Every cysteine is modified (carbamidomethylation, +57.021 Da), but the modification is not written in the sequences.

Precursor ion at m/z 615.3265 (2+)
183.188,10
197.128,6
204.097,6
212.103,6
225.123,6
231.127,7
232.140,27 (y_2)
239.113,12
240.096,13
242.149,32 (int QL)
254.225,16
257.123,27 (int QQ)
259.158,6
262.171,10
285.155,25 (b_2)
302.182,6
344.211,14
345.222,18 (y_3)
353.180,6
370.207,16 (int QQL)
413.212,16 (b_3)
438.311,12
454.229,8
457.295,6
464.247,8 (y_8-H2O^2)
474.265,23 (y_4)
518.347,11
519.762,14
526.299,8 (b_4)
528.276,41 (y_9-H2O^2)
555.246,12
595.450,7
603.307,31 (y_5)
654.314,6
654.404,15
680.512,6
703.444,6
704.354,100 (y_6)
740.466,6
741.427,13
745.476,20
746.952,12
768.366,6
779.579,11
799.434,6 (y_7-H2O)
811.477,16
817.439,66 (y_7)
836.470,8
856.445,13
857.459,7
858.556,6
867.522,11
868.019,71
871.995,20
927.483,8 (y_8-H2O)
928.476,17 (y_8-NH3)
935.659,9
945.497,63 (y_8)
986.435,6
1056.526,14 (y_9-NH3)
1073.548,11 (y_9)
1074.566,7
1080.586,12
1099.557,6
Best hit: [+43.0058]-IQQLTEEIGR
Estimated probability: 99%
Modified residues: carbamylation on the N-terminus; Elemental formula: C51H88N16O19; Error: -2.2 ppm; Matched intensity: 53%; From protein: Nucleoprotein TPR (TPR, P12270); Position in protein: 1368-1377; Order not shown by the fragments: G9-R10

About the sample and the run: The biological source of the sample is Homo sapiens. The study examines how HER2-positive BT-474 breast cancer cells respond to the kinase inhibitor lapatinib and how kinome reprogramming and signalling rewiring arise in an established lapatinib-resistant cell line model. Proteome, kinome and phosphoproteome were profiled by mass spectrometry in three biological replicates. The digestion used trypsin. Method used for fragmentation: HCD.